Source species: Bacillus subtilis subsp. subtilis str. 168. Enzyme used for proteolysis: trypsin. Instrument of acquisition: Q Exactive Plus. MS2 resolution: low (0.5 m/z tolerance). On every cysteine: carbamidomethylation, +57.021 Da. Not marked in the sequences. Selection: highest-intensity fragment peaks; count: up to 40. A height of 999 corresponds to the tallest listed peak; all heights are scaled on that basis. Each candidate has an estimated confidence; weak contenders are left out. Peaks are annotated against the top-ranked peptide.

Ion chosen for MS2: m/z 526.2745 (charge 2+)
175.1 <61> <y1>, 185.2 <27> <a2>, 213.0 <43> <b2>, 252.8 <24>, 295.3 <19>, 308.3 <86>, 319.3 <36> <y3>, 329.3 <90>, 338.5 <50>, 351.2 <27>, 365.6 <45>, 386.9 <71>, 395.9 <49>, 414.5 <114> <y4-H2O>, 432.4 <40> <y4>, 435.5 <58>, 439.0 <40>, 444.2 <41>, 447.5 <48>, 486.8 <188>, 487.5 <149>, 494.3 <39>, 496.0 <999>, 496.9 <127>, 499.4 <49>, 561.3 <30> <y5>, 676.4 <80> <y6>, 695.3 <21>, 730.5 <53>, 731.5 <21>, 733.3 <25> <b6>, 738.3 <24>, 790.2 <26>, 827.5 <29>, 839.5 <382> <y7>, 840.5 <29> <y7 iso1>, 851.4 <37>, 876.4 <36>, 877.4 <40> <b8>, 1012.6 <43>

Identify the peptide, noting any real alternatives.
VLYDELGSR [0.99]

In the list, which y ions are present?
y1, y3, y4, y5, y6 and y7.